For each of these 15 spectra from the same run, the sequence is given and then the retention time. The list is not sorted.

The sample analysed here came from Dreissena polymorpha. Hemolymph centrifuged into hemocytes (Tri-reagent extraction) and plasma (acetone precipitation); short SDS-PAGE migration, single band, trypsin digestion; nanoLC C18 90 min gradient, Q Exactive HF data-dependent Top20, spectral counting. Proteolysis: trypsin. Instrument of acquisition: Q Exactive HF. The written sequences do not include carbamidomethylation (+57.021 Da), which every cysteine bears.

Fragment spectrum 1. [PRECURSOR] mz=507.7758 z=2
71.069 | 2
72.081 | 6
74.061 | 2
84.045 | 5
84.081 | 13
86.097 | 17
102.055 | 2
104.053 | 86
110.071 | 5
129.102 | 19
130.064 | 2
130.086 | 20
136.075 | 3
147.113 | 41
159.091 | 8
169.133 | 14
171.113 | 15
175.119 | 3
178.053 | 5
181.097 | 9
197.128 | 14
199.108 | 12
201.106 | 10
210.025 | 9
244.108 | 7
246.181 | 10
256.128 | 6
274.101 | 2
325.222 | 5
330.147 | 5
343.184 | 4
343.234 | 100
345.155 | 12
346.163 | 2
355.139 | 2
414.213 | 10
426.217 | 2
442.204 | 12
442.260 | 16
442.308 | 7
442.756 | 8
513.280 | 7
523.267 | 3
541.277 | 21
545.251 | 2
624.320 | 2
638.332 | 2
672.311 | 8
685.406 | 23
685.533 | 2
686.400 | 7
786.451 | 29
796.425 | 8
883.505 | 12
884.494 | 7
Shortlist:
  MPTGWVPVK: 0.99
Explained peaks:
- y1, 147.113
- y2, 246.181
- y3, 343.234
- y4, 442.308
- y6, 685.406
- y7, 786.451
- y8, 883.505
- y8^2, 442.260
- b3, 330.147
- b6, 672.311
- y1-H2O, 129.102
- y1-NH3, 130.086
- y3-H2O, 325.222
- a2, 201.106
- internal VP-CO, 169.133
- internal PT-CO, 171.113
- internal PT-H2O, 181.097
- internal VP, 197.128
- internal PT, 199.108
- internal GW, 244.108
- internal PTG, 256.128
- internal TGW, 345.155
- internal PTGWV, 541.277
- internal PTGWVP, 638.332
- immonium V, 72.081
- immonium T, 74.061
- immonium K-NH3, 84.081
- immonium M, 104.053
- immonium W, 159.091
Elution time: 57.5 minutes

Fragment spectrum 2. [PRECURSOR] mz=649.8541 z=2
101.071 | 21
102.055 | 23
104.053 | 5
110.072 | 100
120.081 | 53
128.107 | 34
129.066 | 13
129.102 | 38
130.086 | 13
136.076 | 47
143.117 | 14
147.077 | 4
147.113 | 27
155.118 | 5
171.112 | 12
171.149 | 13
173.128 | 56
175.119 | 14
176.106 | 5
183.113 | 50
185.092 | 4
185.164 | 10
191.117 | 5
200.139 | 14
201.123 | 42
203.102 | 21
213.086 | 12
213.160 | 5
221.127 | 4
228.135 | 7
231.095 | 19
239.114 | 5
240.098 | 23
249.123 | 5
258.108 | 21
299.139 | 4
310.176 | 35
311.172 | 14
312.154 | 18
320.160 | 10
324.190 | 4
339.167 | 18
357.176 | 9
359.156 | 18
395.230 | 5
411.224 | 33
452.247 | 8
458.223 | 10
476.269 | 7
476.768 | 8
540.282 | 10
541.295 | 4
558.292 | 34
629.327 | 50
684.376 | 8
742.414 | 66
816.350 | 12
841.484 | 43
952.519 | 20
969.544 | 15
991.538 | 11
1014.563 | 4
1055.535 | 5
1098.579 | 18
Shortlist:
  VTEQVLAFTYK: 0.99
Explained peaks:
- y1, 147.113
- y2, 310.176
- y3, 411.224
- y4, 558.292
- y5, 629.327
- y6, 742.414
- y7, 841.484
- y8, 969.544
- y9, 1098.579
- b2, 201.123
- b4, 458.223
- y1-H2O, 129.102
- y1-NH3, 130.086
- y4-H2O, 540.282
- y8-NH3, 952.519
- y8-H2O^2, 476.269
- b2-H2O, 183.113
- b3-H2O, 312.154
- a2, 173.128
- internal VL-CO, 185.164
- internal QV-CO, 200.139
- internal VL, 213.160
- internal FT-CO, 221.127
- internal QV, 228.135
- internal EQ-H2O, 240.098
- internal FT, 249.123
- internal EQ, 258.108
- internal AFT, 320.160
- internal EQV-H2O, 339.167
- internal EQV, 357.176
- internal TEQ, 359.156
- immonium Q, 101.071
- immonium E, 102.055
- immonium F, 120.081
- immonium Y, 136.076
- y8-H2O^2 M+1, 476.768
Elution time: 64.2 minutes

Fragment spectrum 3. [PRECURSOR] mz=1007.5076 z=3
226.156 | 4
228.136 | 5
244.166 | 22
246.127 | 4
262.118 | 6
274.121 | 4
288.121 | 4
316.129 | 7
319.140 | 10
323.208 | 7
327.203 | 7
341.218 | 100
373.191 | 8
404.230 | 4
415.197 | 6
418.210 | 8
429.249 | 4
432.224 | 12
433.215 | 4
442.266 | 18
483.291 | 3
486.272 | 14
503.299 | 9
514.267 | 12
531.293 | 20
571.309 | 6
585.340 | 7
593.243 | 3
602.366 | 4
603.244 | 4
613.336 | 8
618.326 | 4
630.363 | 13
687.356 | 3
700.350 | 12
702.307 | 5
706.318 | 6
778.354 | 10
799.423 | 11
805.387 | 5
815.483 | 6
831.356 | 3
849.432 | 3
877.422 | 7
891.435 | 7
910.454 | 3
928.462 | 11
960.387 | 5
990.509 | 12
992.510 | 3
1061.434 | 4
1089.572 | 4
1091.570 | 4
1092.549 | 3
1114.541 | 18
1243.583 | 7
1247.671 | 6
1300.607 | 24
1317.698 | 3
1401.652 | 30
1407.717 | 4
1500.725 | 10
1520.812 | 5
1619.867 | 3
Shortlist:
  VGFNLVGKPTSFCLVTGEWEVEETPPK: 0.99
Explained peaks:
- y2, 244.166
- y3, 341.218
- y4, 442.266
- y5, 571.309
- y6, 700.350
- y7, 799.423
- y8, 928.462
- y9, 1114.541
- y10, 1243.583
- y11, 1300.607
- y12, 1401.652
- y13, 1500.725
- b4, 418.210
- b5, 531.293
- b6, 630.363
- b8, 815.483
- b12, 1247.671
- b13, 1407.717
- b14, 1520.812
- b15, 1619.867
- y2-H2O, 226.156
- y3-H2O, 323.208
- y8-H2O, 910.454
- b5-NH3, 514.267
- b6-NH3, 613.336
- a5, 503.299
- a6, 602.366
- internal NL, 228.136
- internal CL-CO, 246.127
- internal FN, 262.118
- internal CL, 274.121
- internal TGE, 288.121
- internal EW, 316.129
- internal GFN, 319.140
- internal NLV, 327.203
- internal CLV, 373.191
- internal WEV, 415.197
- internal GFNL, 432.224
- internal PTSFC, 593.243
Elution time: 80.2 minutes

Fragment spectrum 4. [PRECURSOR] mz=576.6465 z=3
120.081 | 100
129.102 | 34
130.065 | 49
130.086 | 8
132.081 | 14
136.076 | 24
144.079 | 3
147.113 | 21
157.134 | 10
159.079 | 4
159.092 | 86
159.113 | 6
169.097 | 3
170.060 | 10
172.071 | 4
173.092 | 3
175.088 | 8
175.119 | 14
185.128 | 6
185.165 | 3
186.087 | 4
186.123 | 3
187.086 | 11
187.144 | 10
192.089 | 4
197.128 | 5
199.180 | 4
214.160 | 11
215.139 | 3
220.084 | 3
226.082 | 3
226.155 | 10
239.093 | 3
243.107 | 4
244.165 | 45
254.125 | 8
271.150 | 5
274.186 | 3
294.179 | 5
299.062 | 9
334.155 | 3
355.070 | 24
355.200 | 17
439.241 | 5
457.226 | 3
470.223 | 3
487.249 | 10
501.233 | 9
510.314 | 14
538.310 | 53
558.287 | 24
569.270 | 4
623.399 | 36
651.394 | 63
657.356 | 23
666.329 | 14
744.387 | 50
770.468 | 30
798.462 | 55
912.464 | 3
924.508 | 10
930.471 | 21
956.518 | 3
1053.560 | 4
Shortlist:
  NRPAVIFWSVANEPK: 0.99
Explained peaks:
- y1, 147.113
- y2, 244.165
- y4, 487.249
- y5, 558.287
- y6, 657.356
- y7, 744.387
- y8, 930.471
- b2, 271.150
- b4, 439.241
- b5, 538.310
- b6, 651.394
- b7, 798.462
- y1-H2O, 129.102
- y1-NH3, 130.086
- y2-H2O, 226.155
- y3-H2O, 355.200
- y4-NH3, 470.223
- y8-H2O, 912.464
- y8-NH3^2, 457.226
- b2-NH3, 254.125
- b9-H2O, 1053.560
- a5, 510.314
- a6, 623.399
- a7, 770.468
- internal PA, 169.097
- internal AN, 186.087
- internal FW, 334.155
- immonium F, 120.081
- immonium W, 159.092
Elution time: 63.5 minutes

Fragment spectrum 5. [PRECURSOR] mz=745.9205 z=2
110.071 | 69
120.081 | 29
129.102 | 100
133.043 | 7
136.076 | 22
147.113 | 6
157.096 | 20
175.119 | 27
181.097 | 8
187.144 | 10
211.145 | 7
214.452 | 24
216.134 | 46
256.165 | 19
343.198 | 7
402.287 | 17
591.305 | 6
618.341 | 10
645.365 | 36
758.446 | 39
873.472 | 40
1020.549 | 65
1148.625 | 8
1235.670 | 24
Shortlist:
  GVVSKFDIGADKVR: 0.99
Explained peaks:
- y1, 175.119
- y3, 402.287
- y6, 645.365
- y7, 758.446
- y8, 873.472
- y9, 1020.549
- y10, 1148.625
- y11, 1235.670
- y11^2, 618.341
- b2, 157.096
- b3, 256.165
- b4, 343.198
- a2, 129.102
- internal SK, 216.134
- immonium F, 120.081
Elution time: 41.0 minutes

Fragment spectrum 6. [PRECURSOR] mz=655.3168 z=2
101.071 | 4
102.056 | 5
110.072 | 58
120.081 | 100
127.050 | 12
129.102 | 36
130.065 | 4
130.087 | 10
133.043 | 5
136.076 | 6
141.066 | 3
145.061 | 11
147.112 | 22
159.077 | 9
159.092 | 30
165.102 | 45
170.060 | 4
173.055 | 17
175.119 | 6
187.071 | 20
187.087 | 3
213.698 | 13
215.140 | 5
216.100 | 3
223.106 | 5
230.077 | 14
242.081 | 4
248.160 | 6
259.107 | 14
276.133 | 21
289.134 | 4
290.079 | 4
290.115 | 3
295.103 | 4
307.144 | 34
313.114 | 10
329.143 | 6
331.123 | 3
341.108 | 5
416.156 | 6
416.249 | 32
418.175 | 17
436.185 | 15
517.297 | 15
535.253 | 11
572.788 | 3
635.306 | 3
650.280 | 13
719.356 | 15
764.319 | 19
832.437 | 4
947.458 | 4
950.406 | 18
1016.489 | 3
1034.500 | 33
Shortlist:
  FQSDLSDTPATK: 0.99
Explained peaks:
- y1, 147.112
- y2, 248.160
- y4, 416.249
- y5, 517.297
- y7, 719.356
- y8, 832.437
- y9, 947.458
- y10, 1034.500
- b2, 276.133
- y1-H2O, 129.102
- y1-NH3, 130.087
- y10-H2O, 1016.489
- b2-NH3, 259.107
- internal QSD-H2O, 313.114
- internal QSD, 331.123
- immonium Q, 101.071
- immonium F, 120.081
Elution time: 38.4 minutes

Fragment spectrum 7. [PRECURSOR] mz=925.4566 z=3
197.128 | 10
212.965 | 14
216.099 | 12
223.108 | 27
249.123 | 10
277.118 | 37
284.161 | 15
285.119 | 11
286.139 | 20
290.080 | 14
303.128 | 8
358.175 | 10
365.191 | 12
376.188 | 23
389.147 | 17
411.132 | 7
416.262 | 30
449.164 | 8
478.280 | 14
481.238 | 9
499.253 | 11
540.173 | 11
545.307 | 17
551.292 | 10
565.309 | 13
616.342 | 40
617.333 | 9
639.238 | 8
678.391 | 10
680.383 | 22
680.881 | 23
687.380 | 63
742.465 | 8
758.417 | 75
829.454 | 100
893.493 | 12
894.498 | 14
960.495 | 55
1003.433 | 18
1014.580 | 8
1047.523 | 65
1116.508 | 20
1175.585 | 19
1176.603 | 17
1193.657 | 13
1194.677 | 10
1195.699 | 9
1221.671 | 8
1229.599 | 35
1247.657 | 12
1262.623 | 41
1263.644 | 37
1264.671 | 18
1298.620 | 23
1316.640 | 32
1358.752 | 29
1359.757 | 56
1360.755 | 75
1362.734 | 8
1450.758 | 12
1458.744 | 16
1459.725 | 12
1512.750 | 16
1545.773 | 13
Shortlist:
  SYCEVLGGHLLSPVSQSMAAAAEGALR: 0.99
Explained peaks:
- y4, 416.262
- y5, 545.307
- y6, 616.342
- y7, 687.380
- y8, 758.417
- y9, 829.454
- y10, 960.495
- y11, 1047.523
- y12, 1175.585
- y13, 1262.623
- y15, 1458.744
- y16, 1545.773
- b3, 411.132
- b4, 540.173
- b5, 639.238
- b9, 1003.433
- b10, 1116.508
- b11, 1229.599
- b12, 1316.640
- b14, 1512.750
- b12-H2O, 1298.620
- a2, 223.108
- internal PV, 197.128
- internal SQ, 216.099
- internal SPV, 284.161
- internal SQS-H2O, 285.119
- internal CE, 290.080
- internal SQS, 303.128
- internal LGGH, 365.191
- internal CEV, 389.147
- internal PVSQS, 499.253
Elution time: 79.9 minutes

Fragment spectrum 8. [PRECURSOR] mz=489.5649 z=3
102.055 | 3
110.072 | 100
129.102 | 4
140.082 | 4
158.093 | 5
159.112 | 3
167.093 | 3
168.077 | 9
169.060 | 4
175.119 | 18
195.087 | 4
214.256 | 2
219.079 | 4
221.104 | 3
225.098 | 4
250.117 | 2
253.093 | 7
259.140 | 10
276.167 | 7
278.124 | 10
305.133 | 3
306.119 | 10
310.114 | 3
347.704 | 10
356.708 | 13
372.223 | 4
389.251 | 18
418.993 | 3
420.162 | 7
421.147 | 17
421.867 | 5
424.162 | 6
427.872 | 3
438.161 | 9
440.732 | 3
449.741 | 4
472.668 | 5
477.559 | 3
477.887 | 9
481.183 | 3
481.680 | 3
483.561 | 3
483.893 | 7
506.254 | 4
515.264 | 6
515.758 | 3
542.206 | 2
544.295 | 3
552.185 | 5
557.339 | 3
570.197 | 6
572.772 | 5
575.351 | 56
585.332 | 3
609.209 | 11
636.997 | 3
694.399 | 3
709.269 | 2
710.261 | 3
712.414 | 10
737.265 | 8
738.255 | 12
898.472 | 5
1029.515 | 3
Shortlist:
  QGHDMGEHSVITR: 0.99
Explained peaks:
- y1, 175.119
- y2, 276.167
- y3, 389.251
- y5, 575.351
- y6, 712.414
- y6^2, 356.708
- y8, 898.472
- y8^2, 449.741
- y9, 1029.515
- y9^2, 515.264
- y10^2, 572.772
- y11^3, 427.872
- y2-NH3, 259.140
- y3-NH3, 372.223
- y5-H2O, 557.339
- y6-H2O, 694.399
- y6-H2O^2, 347.704
- y8-H2O^2, 440.732
- y9-H2O^2, 506.254
- b2-H2O, 168.077
- b2-NH3, 169.060
- b3-H2O, 305.133
- b3-NH3, 306.119
- b4-H2O, 420.162
- b4-NH3, 421.147
- b5-NH3, 552.185
- b6-NH3, 609.209
- b7-H2O, 737.265
- b7-NH3, 738.255
- b8-NH3^2, 438.161
- b9-H2O^2, 481.183
- b9-NH3^2, 481.680
- a2, 158.093
- p-H2O^3, 483.561
- p-NH3^3, 483.893
- internal GH-CO, 167.093
- internal GH, 195.087
- internal HS, 225.098
- internal HD, 253.093
- internal GHD, 310.114
- immonium E, 102.055
- immonium H, 110.072
Elution time: 20.4 minutes

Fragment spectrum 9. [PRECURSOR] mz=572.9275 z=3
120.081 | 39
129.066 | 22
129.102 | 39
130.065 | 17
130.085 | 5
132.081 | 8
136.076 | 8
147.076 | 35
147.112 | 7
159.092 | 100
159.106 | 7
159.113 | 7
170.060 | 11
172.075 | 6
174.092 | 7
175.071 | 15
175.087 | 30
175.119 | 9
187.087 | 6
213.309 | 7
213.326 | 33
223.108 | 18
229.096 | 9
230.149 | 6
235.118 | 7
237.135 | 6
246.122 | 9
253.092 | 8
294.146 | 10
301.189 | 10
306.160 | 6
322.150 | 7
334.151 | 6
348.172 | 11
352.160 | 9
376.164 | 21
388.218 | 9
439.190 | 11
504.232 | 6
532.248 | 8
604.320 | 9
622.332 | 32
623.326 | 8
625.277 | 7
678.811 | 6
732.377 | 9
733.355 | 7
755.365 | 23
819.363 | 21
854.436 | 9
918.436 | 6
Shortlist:
  SSWSVDHVATDTHM(ox)K: 0.99
Explained peaks:
- y1, 147.112
- y2, 294.146
- y4, 532.248
- y7, 819.363
- y8, 918.436
- y12^2, 678.811
- b2, 175.071
- y1-H2O, 129.102
- y1-NH3, 130.085
- y2-CH4SO, 230.149
- y7-CH4SO, 755.365
- y8-CH4SO, 854.436
- a2, 147.076
- internal VDH, 352.160
- internal SVDH, 439.190
- immonium W, 159.092
Elution time: 30.8 minutes

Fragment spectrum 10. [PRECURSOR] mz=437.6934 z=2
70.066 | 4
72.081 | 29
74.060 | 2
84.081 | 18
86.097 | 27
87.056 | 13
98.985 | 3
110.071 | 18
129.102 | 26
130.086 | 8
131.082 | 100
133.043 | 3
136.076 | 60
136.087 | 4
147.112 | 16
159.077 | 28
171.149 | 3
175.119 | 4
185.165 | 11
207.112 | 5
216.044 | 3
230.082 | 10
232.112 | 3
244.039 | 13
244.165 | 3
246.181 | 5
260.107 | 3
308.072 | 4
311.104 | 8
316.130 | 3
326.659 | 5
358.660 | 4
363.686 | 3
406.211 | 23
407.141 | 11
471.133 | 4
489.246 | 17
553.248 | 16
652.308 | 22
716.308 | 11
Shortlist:
  SAYM(ox)CVK: 0.99
Explained peaks:
- y1, 147.112
- y2, 246.181
- y3, 406.211
- y4, 553.248
- y5, 716.308
- y5^2, 358.660
- b2, 159.077
- y1-H2O, 129.102
- y1-NH3, 130.086
- y4-CH4SO, 489.246
- y5-CH4SO, 652.308
- y5-CH4SO^2, 326.659
- a2, 131.082
- internal CV-CO, 232.112
- internal CV, 260.107
- internal M(ox)C, 308.072
- internal YM(ox), 311.104
- internal M(ox)CV, 407.141
- internal YM(ox)C, 471.133
- immonium V, 72.081
- immonium K-NH3, 84.081
- immonium C(cam), 133.043
- immonium Y, 136.076
Elution time: 18.2 minutes

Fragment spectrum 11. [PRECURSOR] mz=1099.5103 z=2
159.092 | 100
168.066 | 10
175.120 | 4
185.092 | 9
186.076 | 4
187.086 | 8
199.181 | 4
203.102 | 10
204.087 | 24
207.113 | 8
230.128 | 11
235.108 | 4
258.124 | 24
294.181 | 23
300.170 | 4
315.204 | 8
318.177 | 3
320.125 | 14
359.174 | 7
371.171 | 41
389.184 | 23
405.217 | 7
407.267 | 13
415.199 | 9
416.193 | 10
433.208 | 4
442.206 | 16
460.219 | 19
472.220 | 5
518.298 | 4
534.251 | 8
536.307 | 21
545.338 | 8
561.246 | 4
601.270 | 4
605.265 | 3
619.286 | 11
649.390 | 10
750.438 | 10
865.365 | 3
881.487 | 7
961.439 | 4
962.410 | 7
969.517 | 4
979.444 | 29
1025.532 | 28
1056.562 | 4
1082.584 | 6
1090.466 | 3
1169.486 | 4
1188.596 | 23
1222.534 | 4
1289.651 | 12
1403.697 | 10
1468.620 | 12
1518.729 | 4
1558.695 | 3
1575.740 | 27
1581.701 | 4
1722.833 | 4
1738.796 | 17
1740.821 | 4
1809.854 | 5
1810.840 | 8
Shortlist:
  TTWAYGDNTYGSMTIEIFK: 0.99
Explained peaks:
- y2, 294.181
- y3, 407.267
- y4, 536.307
- y5, 649.390
- y6, 750.438
- y7, 881.487
- y9, 1025.532
- y10, 1188.596
- y11, 1289.651
- y12, 1403.697
- y13, 1518.729
- y14, 1575.740
- y15, 1738.796
- y16, 1809.854
- b2, 203.102
- b3, 389.184
- b4, 460.219
- y4-H2O, 518.298
- y14-NH3, 1558.695
- b2-H2O, 185.092
- b3-H2O, 371.171
- b4-H2O, 442.206
- b5-H2O, 605.265
- internal AY-CO, 207.113
- internal WA-CO, 230.128
- internal AY, 235.108
- internal WA, 258.124
- internal TWA, 359.174
- immonium W, 159.092
Elution time: 82.2 minutes

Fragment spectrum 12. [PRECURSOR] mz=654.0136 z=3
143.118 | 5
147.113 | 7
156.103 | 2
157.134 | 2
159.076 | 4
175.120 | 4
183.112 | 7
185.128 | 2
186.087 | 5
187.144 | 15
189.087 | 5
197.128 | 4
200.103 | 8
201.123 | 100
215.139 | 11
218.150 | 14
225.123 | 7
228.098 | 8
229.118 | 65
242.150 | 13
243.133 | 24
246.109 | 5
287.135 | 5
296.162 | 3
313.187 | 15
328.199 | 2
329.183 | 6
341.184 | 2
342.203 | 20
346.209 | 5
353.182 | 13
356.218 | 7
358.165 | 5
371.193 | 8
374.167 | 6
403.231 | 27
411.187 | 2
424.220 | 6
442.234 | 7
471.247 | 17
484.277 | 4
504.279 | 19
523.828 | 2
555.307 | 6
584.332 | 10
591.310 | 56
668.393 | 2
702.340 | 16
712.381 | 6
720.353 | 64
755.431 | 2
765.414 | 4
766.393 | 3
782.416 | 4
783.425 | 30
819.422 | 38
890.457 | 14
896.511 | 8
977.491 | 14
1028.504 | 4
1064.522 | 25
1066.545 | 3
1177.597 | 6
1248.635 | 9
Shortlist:
  DLLELQALSSAVESTGQAK: 0.99
Explained peaks:
- y1, 147.113
- y2, 218.150
- y3, 346.209
- y4, 403.231
- y5, 504.279
- y6, 591.310
- y6^2, 296.162
- y7, 720.353
- y8, 819.422
- y9, 890.457
- y10, 977.491
- y11, 1064.522
- y12, 1177.597
- y13, 1248.635
- b2, 229.118
- b3, 342.203
- b4, 471.247
- b5, 584.332
- b6, 712.381
- b7, 783.425
- b8, 896.511
- y3-H2O, 328.199
- y3-NH3, 329.183
- y7-H2O, 702.340
- b7-H2O, 765.414
- b7-NH3, 766.393
- a2, 201.123
- a7, 755.431
- internal AL-CO, 157.134
- internal SA, 159.076
- internal AL, 185.128
- internal GQ, 186.087
- internal ST, 189.087
- internal QA, 200.103
- internal LE-CO, 215.139
- internal LE-H2O, 225.123
- internal SSA-H2O, 228.098
- internal LQ, 242.150
- internal LE, 243.133
- internal SSA, 246.109
- internal TGQ, 287.135
- internal LQA, 313.187
- internal ELQ-H2O, 353.182
- internal LLE, 356.218
- internal ELQ, 371.193
- internal STGQ, 374.167
- internal LELQ, 484.277
Elution time: 84.5 minutes

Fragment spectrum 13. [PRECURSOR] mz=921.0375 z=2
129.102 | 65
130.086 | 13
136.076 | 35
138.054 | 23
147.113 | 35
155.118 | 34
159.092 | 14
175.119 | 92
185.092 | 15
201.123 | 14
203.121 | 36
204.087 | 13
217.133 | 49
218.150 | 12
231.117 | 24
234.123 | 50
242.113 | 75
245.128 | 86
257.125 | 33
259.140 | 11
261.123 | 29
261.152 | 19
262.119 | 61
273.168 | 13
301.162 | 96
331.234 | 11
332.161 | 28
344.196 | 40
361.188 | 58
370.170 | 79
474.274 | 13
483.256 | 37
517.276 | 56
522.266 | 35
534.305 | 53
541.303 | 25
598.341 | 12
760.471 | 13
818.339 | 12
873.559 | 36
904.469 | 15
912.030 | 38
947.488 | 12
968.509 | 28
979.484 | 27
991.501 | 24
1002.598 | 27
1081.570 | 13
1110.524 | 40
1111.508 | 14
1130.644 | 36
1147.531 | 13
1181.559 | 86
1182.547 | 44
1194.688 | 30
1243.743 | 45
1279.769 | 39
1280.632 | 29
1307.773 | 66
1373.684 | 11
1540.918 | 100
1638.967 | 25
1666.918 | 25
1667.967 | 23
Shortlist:
  GSRPSILQEILLPYVR: 0.99
Explained peaks:
- y1, 175.119
- y4, 534.305
- y6, 760.471
- y7, 873.559
- y8, 1002.598
- y9, 1130.644
- y10, 1243.743
- y13, 1540.918
- b3, 301.162
- b9, 968.509
- b10^2, 541.303
- b11, 1194.688
- b12, 1307.773
- y4-NH3, 517.276
- a3, 273.168
- a12, 1279.769
- p-H2O^2, 912.030
- immonium Y, 136.076
Likely interfering peptide: VMSPFVAMTNIENFNK (2+, m/z 921.45): y1 147.113, b2 231.117, y4 522.266, y8 979.484, y9 1110.524, y10 1181.559, y11 1280.632
Elution time: 82.4 minutes

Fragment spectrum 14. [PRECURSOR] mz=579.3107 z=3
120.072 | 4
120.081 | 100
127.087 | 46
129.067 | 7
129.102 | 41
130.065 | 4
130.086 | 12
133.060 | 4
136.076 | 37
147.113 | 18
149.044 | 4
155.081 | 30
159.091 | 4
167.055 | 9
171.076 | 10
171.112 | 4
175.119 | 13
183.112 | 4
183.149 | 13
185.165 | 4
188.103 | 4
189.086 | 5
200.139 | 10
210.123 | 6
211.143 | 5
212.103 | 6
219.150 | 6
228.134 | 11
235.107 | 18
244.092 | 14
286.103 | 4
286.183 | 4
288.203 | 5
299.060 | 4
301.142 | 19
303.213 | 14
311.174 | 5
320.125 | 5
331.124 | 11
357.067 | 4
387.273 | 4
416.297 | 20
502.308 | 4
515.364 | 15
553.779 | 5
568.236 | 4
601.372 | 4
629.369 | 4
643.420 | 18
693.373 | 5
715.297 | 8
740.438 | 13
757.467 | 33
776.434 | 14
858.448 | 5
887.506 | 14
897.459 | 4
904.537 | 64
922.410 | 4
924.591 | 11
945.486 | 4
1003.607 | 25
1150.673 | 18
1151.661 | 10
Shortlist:
  GPTSDQFVFNQVIRK: 0.99
Explained peaks:
- y1, 147.113
- y2, 303.213
- y3, 416.297
- y4, 515.364
- y5, 643.420
- y6, 757.467
- y7, 904.537
- y8, 1003.607
- y8^2, 502.308
- y9, 1150.673
- b2, 155.081
- y1-H2O, 129.102
- y1-NH3, 130.086
- y2-NH3, 286.183
- y3-NH3^2, 200.139
- y6-NH3, 740.438
- y7-NH3, 887.506
- b6-H2O, 568.236
- b7-H2O, 715.297
- a2, 127.087
- a3, 228.134
- internal TS-H2O, 171.076
- internal TS, 189.086
- internal DQ, 244.092
- internal SDQ, 331.124
- immonium F, 120.081
Elution time: 59.0 minutes

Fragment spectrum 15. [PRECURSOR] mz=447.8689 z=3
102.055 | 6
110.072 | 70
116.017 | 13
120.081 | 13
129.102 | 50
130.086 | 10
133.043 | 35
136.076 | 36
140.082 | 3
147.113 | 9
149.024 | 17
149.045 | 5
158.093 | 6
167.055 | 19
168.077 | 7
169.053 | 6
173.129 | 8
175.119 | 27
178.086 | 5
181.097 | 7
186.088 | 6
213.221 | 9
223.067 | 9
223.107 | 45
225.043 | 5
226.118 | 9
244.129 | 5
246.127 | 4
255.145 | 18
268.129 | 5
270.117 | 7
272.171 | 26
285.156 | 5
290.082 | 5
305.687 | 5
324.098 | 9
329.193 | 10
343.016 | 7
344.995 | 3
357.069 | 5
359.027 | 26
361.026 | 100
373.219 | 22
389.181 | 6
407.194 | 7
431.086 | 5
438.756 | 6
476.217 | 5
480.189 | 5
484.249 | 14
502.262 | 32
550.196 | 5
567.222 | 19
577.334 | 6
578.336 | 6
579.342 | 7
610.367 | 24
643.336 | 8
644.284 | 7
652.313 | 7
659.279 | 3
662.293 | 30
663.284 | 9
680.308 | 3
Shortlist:
  DKYCLCETPR: 0.99
Explained peaks:
- y1, 175.119
- y2, 272.171
- y3, 373.219
- y4, 502.262
- y5, 662.293
- b2, 244.129
- b3, 407.194
- b4, 567.222
- b5, 680.308
- y1-NH3, 158.093
- y2-NH3, 255.145
- y4-H2O, 484.249
- y5-H2O, 644.284
- b2-H2O, 226.118
- b3-H2O, 389.181
- b4-NH3, 550.196
- b5-NH3, 663.284
- a5, 652.313
- immonium E, 102.055
- immonium C(cam), 133.043
- immonium Y, 136.076
Elution time: 32.8 minutes